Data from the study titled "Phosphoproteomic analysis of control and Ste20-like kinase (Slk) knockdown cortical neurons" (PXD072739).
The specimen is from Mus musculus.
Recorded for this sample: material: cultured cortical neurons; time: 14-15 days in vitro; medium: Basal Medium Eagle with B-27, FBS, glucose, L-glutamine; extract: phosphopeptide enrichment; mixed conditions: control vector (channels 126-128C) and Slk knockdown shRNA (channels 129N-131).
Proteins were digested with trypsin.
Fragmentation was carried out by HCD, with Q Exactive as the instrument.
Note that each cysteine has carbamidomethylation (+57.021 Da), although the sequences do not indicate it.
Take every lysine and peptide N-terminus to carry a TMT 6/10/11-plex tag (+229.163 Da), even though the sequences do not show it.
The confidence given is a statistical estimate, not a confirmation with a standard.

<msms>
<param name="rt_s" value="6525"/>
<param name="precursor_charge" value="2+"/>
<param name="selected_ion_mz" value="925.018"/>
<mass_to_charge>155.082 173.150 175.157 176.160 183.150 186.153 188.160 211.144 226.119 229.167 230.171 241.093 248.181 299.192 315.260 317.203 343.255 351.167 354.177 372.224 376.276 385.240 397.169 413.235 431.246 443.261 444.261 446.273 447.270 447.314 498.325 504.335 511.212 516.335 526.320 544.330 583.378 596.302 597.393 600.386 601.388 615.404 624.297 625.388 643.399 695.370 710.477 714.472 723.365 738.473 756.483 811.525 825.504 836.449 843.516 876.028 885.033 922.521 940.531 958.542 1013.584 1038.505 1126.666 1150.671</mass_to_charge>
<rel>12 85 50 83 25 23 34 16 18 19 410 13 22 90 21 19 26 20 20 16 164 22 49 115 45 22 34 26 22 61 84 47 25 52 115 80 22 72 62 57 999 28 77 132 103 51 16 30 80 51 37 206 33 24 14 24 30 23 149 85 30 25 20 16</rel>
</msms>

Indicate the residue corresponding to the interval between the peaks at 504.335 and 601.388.
The two peaks differ by 97.053; this matches proline (P), residue mass 97.053.

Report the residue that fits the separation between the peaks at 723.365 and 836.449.
The spacing of 113.084 matches leucine or isoleucine (L/I), whose residue mass is 113.084.

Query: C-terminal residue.
K (lysine).

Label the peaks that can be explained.
y1	376.276
y2	447.314
y3	504.335
y4	601.388
y5	714.472
y6	811.525
y8	1013.584
y9	1126.666
b1	397.169
b2	511.212
b3	624.297
b4	723.365
b5	836.449
b7	1038.505
y4-H2O	583.378
b2-H3PO4	413.235
b3-H3PO4	526.320
b4-H3PO4	625.388
b5-H3PO4	738.473
b6-H3PO4	825.504
b7-H3PO4	940.531
b9-H3PO4	1150.671
a3	596.302
a4	695.370
precursor-H3PO4^2	876.028
int. PG	155.082
int. PI-CO	183.150
int. PI	211.144
int. PGA	226.119
whole tag	230.171

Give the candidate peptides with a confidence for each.
S(+79.97)NLVISDPIPGAK
Estimated probability: 0.99